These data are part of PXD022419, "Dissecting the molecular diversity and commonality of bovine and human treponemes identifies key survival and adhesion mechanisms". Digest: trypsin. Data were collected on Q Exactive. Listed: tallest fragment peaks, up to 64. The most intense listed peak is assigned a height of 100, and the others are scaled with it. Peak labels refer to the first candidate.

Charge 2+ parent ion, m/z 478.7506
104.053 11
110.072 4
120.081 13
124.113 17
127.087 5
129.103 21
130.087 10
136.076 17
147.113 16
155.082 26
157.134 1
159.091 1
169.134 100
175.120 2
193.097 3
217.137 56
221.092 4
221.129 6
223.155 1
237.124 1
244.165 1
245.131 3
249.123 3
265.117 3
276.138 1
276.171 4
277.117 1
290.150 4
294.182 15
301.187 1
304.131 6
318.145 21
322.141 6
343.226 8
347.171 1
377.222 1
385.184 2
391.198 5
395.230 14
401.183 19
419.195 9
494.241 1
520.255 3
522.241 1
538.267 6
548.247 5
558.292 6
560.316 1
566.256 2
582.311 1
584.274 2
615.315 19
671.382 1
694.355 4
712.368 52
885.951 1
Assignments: {"147.113": "y1", "294.182": "y2", "395.230": "y3", "558.292": "y4", "615.315": "y5", "712.368": "y6", "245.131": "b2", "129.103": "y1-H2O", "130.087": "y1-NH3", "276.171": "y2-H2O", "377.222": "y3-H2O", "694.355": "y6-H2O", "217.137": "a2", "127.087": "internal PG-CO", "155.082": "internal PG", "193.097": "internal GY-CO", "221.092": "internal GY", "221.129": "internal TF-CO", "237.124": "internal YT-CO", "249.123": "internal TF", "265.117": "internal YT", "304.131": "internal GYT-H2O", "318.145": "internal PGY", "322.141": "internal GYT", "419.195": "internal PGYT", "104.053": "immonium M", "120.081": "immonium F", "136.076": "immonium Y"}
Sequence: IMPGYTFK (99%)
Chemical formula: C46H69N9O11S; Mass error: +3.1 ppm; Matched intensity: 64%; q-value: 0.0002; Measured neutral mass: 955.487 Da; Residues whose order the peaks leave open: I1-M2